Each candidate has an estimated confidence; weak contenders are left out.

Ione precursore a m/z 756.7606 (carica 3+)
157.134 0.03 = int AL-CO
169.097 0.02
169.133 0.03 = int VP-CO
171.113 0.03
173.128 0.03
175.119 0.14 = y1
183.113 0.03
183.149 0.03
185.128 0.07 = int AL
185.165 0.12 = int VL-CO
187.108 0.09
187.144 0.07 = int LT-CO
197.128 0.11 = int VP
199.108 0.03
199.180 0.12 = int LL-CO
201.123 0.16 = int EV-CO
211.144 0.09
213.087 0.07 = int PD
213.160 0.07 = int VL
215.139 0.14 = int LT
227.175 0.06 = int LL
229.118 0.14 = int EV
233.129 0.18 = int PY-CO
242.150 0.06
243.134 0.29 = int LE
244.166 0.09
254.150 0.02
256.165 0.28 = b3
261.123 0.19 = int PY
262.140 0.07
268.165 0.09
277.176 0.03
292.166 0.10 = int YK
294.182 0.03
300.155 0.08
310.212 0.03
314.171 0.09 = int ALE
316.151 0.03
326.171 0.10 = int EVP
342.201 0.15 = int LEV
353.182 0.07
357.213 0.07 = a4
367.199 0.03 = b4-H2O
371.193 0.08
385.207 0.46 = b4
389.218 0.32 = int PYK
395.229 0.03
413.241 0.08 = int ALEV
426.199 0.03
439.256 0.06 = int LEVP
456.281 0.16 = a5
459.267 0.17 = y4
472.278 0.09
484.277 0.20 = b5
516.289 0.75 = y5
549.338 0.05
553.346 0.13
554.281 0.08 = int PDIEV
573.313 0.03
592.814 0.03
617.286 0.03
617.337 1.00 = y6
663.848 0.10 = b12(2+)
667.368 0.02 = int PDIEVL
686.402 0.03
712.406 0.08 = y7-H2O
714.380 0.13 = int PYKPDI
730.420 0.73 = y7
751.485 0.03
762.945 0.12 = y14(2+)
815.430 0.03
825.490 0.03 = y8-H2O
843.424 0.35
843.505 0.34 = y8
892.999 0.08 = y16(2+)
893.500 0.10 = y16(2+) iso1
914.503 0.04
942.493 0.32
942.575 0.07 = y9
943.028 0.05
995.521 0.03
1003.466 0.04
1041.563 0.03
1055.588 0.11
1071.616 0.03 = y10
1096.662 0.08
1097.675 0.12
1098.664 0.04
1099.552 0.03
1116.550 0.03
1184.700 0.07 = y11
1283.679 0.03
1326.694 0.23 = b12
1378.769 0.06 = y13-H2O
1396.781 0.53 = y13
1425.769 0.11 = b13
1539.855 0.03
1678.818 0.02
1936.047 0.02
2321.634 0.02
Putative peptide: AALEVPYKPDIEVLLTGGNLR, 99%
PTMs: none
Molecular formula: C103H170N26O31
Error: +3.3 ppm
Explained intensity: 75%
Species: Coprothermobacter proteolyticus
Neutral mass: 2267.260 Da

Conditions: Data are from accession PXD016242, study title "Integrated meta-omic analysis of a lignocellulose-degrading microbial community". The sample: organism: SEM1b microbial consortium (Ruminiclostridium thermocellum, Coprothermobacter proteolyticus, Methanothermobacter thermautotrophicus and others); material: cells from culture; medium: spruce cellulose medium; time: 13 h. The digest was prepared with trypsin. Run on Q Exactive, fragmented with HCD.